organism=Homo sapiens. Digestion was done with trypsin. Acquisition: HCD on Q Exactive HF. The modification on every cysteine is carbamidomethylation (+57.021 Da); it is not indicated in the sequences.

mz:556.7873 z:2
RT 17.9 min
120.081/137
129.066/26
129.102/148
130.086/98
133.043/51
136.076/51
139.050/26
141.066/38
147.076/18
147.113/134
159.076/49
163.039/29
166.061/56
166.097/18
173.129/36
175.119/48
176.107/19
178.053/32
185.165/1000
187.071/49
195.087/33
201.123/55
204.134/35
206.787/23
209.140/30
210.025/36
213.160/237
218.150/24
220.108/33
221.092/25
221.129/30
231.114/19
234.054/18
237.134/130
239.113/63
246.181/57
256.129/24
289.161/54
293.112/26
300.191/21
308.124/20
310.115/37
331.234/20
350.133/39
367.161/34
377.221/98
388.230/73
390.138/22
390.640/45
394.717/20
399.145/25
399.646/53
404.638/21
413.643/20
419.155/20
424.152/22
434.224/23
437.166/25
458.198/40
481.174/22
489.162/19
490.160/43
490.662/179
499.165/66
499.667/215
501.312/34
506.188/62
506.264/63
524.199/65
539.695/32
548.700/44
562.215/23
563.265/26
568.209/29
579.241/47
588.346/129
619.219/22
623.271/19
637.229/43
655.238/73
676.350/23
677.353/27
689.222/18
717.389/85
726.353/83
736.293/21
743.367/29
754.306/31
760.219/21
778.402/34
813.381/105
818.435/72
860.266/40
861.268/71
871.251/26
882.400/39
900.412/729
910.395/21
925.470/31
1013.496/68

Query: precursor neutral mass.
With 1.00728 as the proton mass, (m/z − 1.00728) × 2 = 1111.560 Da.

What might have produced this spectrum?
VISSGYEMVK, probability 0.99

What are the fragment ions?
129.102 (y1-H2O), 130.086 (y1-NH3), 136.076 (immonium Y), 147.113 (y1), 173.129 (internal-IS-CO), 185.165 (a2), 201.123 (internal-IS), 213.160 (b2), 221.092 (internal-GY), 231.114 (internal-MV), 246.181 (y2), 293.112 (internal-YE), 300.191 (b3), 308.124 (internal-SGY), 350.133 (internal-GYE), 377.221 (y3), 424.152 (internal-YEM), 437.166 (internal-SGYE), 481.174 (internal-GYEM), 506.264 (y4), 726.353 (y6), 813.381 (y7), 882.400 (y8-H2O), 900.412 (y8), 1013.496 (y9)

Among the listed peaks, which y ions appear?
y1, y2, y3, y4, y6, y7, y8 and y9.

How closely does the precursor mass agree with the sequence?
Against the calculated m/z of 556.7864, the error is +1.5 ppm.